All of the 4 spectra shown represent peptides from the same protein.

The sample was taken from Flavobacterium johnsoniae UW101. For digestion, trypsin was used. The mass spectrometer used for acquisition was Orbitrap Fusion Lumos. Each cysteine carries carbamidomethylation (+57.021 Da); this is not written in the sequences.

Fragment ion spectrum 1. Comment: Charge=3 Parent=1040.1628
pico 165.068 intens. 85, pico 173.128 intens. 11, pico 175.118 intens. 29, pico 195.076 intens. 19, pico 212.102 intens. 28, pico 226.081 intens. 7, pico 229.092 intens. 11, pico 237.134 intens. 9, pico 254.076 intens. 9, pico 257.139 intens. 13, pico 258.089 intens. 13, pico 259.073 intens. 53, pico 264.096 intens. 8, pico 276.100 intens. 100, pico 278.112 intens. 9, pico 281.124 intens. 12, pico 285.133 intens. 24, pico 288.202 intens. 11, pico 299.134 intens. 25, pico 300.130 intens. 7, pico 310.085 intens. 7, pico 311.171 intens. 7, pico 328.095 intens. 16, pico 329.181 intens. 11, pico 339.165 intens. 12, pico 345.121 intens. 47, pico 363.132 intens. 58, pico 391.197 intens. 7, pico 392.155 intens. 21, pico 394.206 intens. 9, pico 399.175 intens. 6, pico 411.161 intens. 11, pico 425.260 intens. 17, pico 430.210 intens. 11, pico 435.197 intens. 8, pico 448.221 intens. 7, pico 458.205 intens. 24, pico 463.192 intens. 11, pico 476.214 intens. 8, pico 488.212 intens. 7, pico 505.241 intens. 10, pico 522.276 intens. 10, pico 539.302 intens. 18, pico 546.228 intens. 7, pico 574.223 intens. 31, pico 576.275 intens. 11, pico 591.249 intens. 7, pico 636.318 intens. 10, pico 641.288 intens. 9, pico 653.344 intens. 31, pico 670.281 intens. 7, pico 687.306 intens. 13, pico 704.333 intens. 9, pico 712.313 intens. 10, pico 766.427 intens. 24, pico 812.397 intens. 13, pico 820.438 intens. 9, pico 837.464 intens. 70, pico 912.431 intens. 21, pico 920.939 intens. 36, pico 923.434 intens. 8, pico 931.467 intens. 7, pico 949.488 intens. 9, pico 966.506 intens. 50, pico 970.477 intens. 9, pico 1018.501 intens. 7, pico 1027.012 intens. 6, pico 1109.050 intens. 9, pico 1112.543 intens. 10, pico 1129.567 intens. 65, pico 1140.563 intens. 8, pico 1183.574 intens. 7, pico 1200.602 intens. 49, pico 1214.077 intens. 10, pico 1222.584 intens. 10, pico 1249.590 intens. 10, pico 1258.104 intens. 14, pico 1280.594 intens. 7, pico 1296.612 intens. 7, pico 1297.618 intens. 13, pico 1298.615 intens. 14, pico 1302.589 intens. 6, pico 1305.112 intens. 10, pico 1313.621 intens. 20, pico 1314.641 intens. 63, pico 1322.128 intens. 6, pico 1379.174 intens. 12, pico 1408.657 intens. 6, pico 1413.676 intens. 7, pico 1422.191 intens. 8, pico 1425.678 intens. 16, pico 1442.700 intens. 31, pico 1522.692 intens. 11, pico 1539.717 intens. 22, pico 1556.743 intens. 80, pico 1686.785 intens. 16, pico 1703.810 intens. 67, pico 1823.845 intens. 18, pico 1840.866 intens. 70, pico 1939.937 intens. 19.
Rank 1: M(+15.99)QSIQANNYLVHFNQNAYEALNNHLR, 0.99
Assigned peaks: 175.118 y1, 288.202 y2, 425.260 y3, 539.302 y4, 653.344 y5, 766.427 y6, 837.464 y7, 966.506 y8, 1129.567 y9, 1200.602 y10, 1314.641 y11, 1442.700 y12, 1556.743 y13, 1703.810 y14, 1840.866 y15, 920.939 y15^2, 1939.937 y16, 970.477 y16^2, 1027.012 y17^2, 1222.584 y20^2, 1258.104 y21^2, 1322.128 y22^2, 1422.191 y24^2, 276.100 b2, 363.132 b3, 476.214 b4, 522.276 y4-17, 636.318 y5-17, 820.438 y7-17, 949.488 y8-17, 1112.543 y9-17, 1183.574 y10-17, 1297.618 y11-17, 1425.678 y12-17, 1539.717 y13-17, 1686.785 y14-17, 1823.845 y15-17, 912.431 y15-17^2, 1018.501 y17-17^2, 1214.077 y20-17^2, 1249.590 y21-17^2, 1313.621 y22-17^2, 1413.676 y24-17^2, 212.102 b2-64, 258.089 b2-18, 259.073 b2-17, 299.134 b3-64, 345.121 b3-18, 458.205 b4-18, 448.221 a4, 229.092 internal-NN, 237.134 internal-VH, 257.139 internal-HF-28, 278.112 internal-NY, 285.133 internal-HF, 300.130 internal-ANN, 311.171 internal-QSI-18, 329.181 internal-QSI, 391.197 internal-NYL, 392.155 internal-NNY, 399.175 internal-HFN, 463.192 internal-ANNY, 1298.615 y11-17 13C

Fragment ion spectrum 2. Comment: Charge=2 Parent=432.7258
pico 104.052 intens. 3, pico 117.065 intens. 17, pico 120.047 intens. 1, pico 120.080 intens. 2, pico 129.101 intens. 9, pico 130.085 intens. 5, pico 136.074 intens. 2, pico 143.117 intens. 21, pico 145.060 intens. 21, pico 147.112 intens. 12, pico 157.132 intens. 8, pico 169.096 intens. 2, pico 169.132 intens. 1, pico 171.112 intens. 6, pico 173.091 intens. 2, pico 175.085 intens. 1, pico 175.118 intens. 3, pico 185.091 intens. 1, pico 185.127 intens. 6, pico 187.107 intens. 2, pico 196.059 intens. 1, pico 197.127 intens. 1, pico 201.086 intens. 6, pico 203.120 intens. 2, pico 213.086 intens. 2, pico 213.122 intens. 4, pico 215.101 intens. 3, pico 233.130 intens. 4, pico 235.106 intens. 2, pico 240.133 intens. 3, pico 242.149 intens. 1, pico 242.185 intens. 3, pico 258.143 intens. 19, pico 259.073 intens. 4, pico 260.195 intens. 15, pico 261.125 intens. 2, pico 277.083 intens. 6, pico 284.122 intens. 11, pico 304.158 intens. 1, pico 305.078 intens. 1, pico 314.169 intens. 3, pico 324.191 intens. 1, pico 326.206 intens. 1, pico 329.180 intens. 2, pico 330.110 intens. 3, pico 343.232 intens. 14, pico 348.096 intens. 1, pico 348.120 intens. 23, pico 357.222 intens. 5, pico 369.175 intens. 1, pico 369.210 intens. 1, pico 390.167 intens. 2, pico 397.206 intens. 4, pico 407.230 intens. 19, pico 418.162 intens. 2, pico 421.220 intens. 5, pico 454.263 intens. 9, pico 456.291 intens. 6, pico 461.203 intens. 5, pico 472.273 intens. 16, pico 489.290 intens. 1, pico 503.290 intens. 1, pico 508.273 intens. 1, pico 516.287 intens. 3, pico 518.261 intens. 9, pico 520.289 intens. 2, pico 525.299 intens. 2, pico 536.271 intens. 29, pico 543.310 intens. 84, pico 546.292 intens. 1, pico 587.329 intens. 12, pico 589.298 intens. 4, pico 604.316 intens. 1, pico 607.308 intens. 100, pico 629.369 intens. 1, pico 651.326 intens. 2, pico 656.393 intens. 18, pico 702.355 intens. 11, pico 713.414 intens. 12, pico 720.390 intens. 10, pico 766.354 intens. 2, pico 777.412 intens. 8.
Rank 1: SGLAEM(+15.99)LK, 0.99
Assigned peaks: 147.112 y1, 260.195 y2, 407.230 y3, 536.271 y4, 607.308 y5, 304.158 y5^2, 720.390 y6, 777.412 y7, 145.060 b2, 258.143 b3, 329.180 b4, 129.101 y1-18, 130.085 y1-17, 242.185 y2-18, 343.232 y3-64, 472.273 y4-64, 518.261 y4-18, 543.310 y5-64, 589.298 y5-18, 656.393 y6-64, 713.414 y7-64, 240.133 b3-18, 117.065 a2, 143.117 internal-GL-28, 157.132 internal-LA-28, 171.112 internal-GL, 173.091 internal-AE-28, 185.127 internal-LA, 201.086 internal-AE, 233.130 internal-M(+15.99)L-28, 242.149 internal-GLA, 259.073 internal-EM(+15.99)-18, 261.125 internal-M(+15.99)L, 277.083 internal-EM(+15.99), 314.169 internal-LAE, 330.110 internal-AEM(+15.99)-18, 348.120 internal-AEM(+15.99), 390.167 internal-EM(+15.99)L, 461.203 internal-LAEM(+15.99), 104.052 imm(M)

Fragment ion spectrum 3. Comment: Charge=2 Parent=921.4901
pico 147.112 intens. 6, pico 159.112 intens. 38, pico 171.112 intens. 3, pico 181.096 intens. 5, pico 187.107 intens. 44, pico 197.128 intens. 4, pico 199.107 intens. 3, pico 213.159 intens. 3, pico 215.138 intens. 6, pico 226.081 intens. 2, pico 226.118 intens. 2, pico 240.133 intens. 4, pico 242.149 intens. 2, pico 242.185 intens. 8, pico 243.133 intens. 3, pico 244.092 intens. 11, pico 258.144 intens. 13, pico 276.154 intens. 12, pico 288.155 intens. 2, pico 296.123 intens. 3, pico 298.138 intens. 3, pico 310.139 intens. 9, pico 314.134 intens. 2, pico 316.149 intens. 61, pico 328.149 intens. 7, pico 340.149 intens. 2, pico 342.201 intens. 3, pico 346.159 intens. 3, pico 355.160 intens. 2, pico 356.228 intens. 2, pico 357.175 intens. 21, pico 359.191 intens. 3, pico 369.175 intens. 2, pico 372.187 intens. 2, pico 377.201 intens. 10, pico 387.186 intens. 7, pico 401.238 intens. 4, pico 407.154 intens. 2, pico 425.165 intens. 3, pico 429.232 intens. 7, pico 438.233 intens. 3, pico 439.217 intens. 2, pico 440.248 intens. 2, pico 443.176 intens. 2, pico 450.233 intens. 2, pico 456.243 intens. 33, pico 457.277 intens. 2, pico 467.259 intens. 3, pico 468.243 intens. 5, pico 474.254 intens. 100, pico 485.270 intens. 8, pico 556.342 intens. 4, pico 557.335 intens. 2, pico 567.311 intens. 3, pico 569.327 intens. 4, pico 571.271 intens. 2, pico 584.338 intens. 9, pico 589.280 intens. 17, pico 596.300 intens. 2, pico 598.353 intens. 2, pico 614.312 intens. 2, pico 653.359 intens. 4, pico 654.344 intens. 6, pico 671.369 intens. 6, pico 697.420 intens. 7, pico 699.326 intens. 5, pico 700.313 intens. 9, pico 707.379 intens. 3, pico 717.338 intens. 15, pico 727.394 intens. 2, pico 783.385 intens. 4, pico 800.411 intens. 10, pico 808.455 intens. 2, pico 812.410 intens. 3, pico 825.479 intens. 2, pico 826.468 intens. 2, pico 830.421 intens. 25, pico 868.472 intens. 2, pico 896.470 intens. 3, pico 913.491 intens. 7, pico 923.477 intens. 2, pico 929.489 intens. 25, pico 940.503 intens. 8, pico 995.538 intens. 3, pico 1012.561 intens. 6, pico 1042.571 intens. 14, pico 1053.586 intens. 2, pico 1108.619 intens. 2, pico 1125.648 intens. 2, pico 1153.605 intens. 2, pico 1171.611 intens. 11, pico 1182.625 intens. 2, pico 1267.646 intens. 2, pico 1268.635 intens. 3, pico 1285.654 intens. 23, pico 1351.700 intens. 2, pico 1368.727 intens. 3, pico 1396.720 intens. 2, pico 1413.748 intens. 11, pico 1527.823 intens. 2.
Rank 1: SVEIKNEIVIQDPTEK, 0.99
Assigned peaks: 147.112 y1, 276.154 y2, 377.201 y3, 474.254 y4, 589.280 y5, 717.338 y6, 830.421 y7, 929.489 y8, 1042.571 y9, 1171.611 y10, 1285.654 y11, 1413.748 y12, 707.379 y12^2, 187.107 b2, 316.149 b3, 429.232 b4, 671.369 b6, 800.411 b7, 913.491 b8, 1012.561 b9, 1125.648 b10, 1368.727 b12, 258.144 y2-18, 359.191 y3-18, 456.243 y4-18, 571.271 y5-18, 699.326 y6-18, 700.313 y6-17, 812.410 y7-18, 1153.605 y10-18, 1267.646 y11-18, 1268.635 y11-17, 1396.720 y12-17, 298.138 b3-18, 653.359 b6-18, 654.344 b6-17, 783.385 b7-17, 896.470 b8-17, 995.538 b9-17, 1108.619 b10-17, 1351.700 b12-17, 159.112 a2, 288.155 a3, 401.238 a4, 171.112 internal-PT-28, 181.096 internal-PT-18, 199.107 internal-PT, 213.159 internal-IV, 215.138 internal-EI-28, 226.081 internal-NE-18, 242.149 internal-IQ, 242.185 internal-IK, 243.133 internal-EI, 244.092 internal-NE, 296.123 internal-DPT-18, 310.139 internal-PTE-18, 314.134 internal-DPT, 328.149 internal-PTE, 342.201 internal-VEI, 356.228 internal-IKN, 357.175 internal-NEI, 372.187 internal-KNE, 443.176 internal-DPTE, 485.270 internal-EIKN

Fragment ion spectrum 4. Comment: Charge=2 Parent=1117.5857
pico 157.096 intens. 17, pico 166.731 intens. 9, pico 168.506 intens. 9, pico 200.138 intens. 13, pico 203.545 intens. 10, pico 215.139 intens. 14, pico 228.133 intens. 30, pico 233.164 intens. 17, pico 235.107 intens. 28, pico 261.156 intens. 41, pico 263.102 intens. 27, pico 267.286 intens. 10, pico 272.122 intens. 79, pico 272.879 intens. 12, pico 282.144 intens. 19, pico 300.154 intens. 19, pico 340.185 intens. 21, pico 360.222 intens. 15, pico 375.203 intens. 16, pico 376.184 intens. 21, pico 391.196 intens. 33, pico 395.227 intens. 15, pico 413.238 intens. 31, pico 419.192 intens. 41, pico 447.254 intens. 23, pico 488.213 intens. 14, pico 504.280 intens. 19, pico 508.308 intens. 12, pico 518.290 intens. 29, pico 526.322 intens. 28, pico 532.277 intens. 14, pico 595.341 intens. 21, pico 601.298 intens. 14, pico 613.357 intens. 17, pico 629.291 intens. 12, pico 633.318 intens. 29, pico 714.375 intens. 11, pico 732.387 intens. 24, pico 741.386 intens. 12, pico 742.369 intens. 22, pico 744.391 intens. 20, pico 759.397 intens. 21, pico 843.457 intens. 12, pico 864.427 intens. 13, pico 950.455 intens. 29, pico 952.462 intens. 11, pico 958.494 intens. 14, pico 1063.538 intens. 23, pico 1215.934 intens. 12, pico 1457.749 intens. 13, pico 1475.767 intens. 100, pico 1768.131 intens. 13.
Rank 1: GVDFINIPTTLLSMVDASVGGK, 0.99
Assigned peaks: 261.156 y3, 360.222 y4, 447.254 y5, 518.290 y6, 633.318 y7, 732.387 y8, 950.455 y10, 1063.538 y11, 1475.767 y15, 157.096 b2, 272.122 b3, 419.192 b4, 532.277 b5, 759.397 b7, 714.375 y8-18, 1457.749 y15-18, 629.291 b6-17, 741.386 b7-18, 742.369 b7-17, 391.196 a4, 504.280 a5, 200.138 internal-IN-28, 215.139 internal-TL, 228.133 internal-IN, 235.107 internal-DF-28, 263.102 internal-DF, 282.144 internal-PTT-18, 300.154 internal-PTT, 375.203 internal-FIN, 376.184 internal-DFI, 413.238 internal-IPTT, 526.322 internal-PTTLL, 613.357 internal-PTTLLS

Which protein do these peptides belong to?
3-dehydroquinate synthase (Fjoh_2812, A5FG37).

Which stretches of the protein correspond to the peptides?
MQSIQANNYLVHFNQNAYEALNNHLR (1-26), GVDFINIPTTLLSMVDASVGGK (116-137), SGLAEMLK (175-182), SVEIKNEIVIQDPTEK (213-228).

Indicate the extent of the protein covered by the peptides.
72 of 355 residues covered (20%).